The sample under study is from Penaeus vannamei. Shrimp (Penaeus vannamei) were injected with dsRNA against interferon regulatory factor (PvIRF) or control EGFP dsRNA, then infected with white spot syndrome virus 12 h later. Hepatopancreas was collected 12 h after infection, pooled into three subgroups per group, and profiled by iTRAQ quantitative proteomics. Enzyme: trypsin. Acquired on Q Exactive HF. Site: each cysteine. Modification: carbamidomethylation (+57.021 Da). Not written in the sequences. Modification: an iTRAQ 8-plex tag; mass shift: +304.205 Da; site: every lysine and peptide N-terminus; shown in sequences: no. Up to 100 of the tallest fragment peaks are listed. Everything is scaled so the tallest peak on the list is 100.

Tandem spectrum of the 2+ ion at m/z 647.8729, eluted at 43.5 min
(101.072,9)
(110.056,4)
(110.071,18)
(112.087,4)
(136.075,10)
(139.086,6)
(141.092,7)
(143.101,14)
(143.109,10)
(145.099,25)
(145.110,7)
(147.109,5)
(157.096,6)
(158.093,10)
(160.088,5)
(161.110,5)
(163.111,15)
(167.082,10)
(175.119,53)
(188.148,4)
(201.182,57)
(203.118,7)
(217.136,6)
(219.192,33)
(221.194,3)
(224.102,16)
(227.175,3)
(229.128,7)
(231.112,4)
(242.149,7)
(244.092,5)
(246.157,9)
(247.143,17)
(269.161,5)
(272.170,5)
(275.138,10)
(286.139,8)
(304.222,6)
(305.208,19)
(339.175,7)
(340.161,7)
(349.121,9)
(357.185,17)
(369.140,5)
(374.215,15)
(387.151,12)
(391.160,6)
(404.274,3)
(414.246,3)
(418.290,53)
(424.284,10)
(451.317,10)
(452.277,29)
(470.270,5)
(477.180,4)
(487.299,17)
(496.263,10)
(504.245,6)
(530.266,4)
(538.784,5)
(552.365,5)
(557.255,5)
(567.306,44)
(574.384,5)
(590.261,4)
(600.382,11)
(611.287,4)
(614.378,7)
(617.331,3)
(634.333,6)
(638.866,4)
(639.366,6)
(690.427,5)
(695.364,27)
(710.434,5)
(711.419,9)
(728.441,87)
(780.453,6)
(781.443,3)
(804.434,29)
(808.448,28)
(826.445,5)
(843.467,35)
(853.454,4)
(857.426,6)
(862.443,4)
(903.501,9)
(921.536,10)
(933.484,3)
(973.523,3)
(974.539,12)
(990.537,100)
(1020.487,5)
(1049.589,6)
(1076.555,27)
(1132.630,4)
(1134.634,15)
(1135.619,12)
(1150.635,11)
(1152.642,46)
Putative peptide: FDQLIQAR
Match confidence: very strong
Modifications: only the fixed ones | Elemental formula: C51[13C]7H95N16[15N]O16 | Theoretical neutral mass: 1293.7348 Da | Error: -2.7 ppm | Intensity explained: 35% | Bonds covered: 7 of 7 | Source protein: Putative hemocytin (C7M84_019118, A0A3R7P7D5) | Organism: Penaeus vannamei | Observed mass: 1293.731 Da | Residues the ladder does not order: none
Annotation:
y1	175.119
y2	246.157
y3	374.215
y4	487.299
y5	600.382
y6	728.441
y7	843.467
b1	452.277
b2	567.306
b3	695.364
b4	808.448
b5	921.536
b6	1049.589
y1-NH3	158.093
y2-NH3	229.128
y3-NH3	357.185
y4-NH3	470.270
y6-NH3	711.419
y7-NH3	826.445
a1	424.284
a4	780.453
p-H2O²⁺	638.866
p-NH3²⁺	639.366
imm(Q)	101.072
imm(R-NH3)	112.087